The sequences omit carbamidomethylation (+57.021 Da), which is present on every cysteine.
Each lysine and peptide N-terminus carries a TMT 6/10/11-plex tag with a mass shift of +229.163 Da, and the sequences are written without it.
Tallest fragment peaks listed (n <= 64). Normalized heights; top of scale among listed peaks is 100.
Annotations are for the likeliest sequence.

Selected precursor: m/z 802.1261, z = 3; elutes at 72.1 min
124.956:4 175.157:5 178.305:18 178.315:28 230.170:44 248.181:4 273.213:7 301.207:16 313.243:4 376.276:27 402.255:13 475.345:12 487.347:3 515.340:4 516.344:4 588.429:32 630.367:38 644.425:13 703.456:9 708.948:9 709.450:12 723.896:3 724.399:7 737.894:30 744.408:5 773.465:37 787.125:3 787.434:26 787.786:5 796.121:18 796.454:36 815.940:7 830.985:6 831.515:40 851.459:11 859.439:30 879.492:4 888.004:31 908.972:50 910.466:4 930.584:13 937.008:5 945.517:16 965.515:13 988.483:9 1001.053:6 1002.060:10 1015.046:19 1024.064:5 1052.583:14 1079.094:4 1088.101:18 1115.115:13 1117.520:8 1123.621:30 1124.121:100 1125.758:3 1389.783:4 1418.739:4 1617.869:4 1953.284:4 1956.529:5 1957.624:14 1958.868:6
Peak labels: 376.28 is y1+, 475.35 is y2+, 588.43 is y3+, 703.46 is y4+, 831.52 is y6+, 930.58 is y7+, 644.43 is y8++, 708.95 is y9++, 773.47 is y10++, 830.99 is y11++, 888.00 is y12++, 945.52 is y13++, 1002.06 is y14++, 1052.58 is y15++, 301.21 is b1+, 402.26 is b2+, 515.34 is b3+, 630.37 is b4+, 744.41 is b5+, 859.44 is b6+, 988.48 is b7+, 1117.52 is b8+, 737.89 is b9++, 787.43 is b10++, 815.94 is b11++, 851.46 is b12++, 908.97 is b13++, 965.52 is b14++, 1015.05 is b15++, 879.49 is y12-NH3++, 937.01 is y13-NH3++, 273.21 is a1+, 487.35 is a3+, 796.12 is precursor-H2O+++, 796.45 is precursor-NH3+++, 230.17 is tag ion, 709.45 is y9++ M+1
Likeliest peptide: ATLDNDEEKVGADIVK
Estimated confidence: confident
Calculated mass: 2403.3466 Da
Bonds covered: 15 of 15
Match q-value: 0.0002
Protein: Chaperonin 60 subunit beta 1, chloroplastic (CPN60B1, P21240)
Protein positions: 485-500
Precursor neutral mass: 2403.356 Da

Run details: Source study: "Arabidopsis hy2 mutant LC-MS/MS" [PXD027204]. Biological source: Arabidopsis thaliana. Experimental condition: strain: Col-4; material: seedlings; genotype: wild type; medium: half-strength Murashige and Skoog, 1% sucrose, agar; fraction: 5. Cleaved with trypsin. Instrument: Orbitrap Fusion Lumos, HCD.